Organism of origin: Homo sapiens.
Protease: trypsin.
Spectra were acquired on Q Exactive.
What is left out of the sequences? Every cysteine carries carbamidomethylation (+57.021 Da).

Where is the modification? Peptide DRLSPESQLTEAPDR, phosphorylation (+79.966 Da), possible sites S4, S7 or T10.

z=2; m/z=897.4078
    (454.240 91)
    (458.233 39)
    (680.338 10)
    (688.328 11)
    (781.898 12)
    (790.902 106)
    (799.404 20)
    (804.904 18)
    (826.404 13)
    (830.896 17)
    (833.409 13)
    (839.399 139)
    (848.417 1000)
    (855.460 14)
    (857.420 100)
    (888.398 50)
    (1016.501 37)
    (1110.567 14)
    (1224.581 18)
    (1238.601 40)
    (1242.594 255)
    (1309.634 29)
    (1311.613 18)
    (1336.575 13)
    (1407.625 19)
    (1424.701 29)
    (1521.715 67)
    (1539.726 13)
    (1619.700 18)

The fragment evidence, y(9) at 1016.501 and y(11) at 1242.594, agrees with S4 but not with S7. Judged by y(6) at 688.328, y(9) at 1016.501 and y(11) at 1242.594, the fit is to S4 and not to T10. S4 bears the modification, and the peptide is DRLS[Phospho]PESQLTEAPDR.

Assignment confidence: confident, 99%
Peak annotations: 454.240 [b(4)-H3PO4]; 458.233 [y(4)]; 680.338 [b(6)-H3PO4]; 688.328 [y(6)]; 790.902 [y(14)-H3PO4 2+]; 830.896 [y(14)-H2O 2+]; 848.417 [parent-H3PO4 2+]; 888.398 [parent-H2O 2+]; 1016.501 [y(9)]; 1224.581 [y(11)-H2O]; 1238.601 [b(11)-H3PO4]; 1242.594 [y(11)]; 1309.634 [b(12)-H3PO4]; 1311.613 [y(12)-H3PO4]; 1336.575 [b(11)]; 1407.625 [b(12)]; 1424.701 [y(13)-H3PO4]; 1521.715 [b(14)-H3PO4]; 1619.700 [b(14)]